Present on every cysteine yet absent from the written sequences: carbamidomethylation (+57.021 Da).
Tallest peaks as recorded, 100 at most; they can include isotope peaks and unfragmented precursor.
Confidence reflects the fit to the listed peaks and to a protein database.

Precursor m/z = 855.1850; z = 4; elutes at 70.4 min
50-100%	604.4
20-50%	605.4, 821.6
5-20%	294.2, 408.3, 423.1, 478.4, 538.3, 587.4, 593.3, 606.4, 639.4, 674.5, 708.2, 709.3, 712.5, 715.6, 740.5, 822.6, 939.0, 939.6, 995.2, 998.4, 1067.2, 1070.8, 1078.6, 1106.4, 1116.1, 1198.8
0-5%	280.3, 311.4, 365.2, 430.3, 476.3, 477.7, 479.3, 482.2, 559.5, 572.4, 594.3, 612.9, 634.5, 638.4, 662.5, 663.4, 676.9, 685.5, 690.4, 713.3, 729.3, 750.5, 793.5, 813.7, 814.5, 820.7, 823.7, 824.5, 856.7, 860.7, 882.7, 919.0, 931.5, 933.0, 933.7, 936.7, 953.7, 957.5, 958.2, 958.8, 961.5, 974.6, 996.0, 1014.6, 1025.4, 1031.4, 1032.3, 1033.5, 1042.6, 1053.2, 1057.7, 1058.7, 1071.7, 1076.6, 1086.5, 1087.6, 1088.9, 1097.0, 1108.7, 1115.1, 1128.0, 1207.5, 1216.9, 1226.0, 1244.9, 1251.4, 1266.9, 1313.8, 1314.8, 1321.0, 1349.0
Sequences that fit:
1. AVGHLDDLPGTLSDLSDLHAHKLRVDPVNFK with a calcium ion in place of two protons (+37.947 Da); the site is not settled	90%
Assigned peaks: 294.2 [y2] | 365.2 [b4] | 408.3 [y3] | 478.4 [b5] | 479.3 [b5 isotope] | 587.4 [y5-17] | 593.3 [b6] | 594.3 [b6 isotope] | 604.4 [y5] | 605.4 [y5 isotope] | 690.4 [b7-18] | 708.2 [b7] | 709.3 [b7 isotope] | 715.6 [b14(2+)] | 821.6 [b8] | 822.6 [b8 isotope] | 939.0 [y16(2+) or b26(3+)] | 974.6 [y8] | 998.4 [b19(2+) or b28-18(3+)] | 1033.5 [b20(2+)] | 1076.6 [b11] | 1115.1 [y19(2+)]

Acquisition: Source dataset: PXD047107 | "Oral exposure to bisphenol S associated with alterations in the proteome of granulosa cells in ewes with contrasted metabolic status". Biological source: Ovis aries. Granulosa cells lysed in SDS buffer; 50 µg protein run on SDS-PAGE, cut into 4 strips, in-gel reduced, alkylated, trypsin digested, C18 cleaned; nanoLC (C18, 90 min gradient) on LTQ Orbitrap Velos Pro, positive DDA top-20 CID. Experimental condition: strain: Ile-de-France; material: granulosa cells from preovulatory follicles; fraction: gel band 4. The peptides result from digestion with trypsin. Measured on LTQ Orbitrap Velos. Fragment tolerance: 0.5 m/z.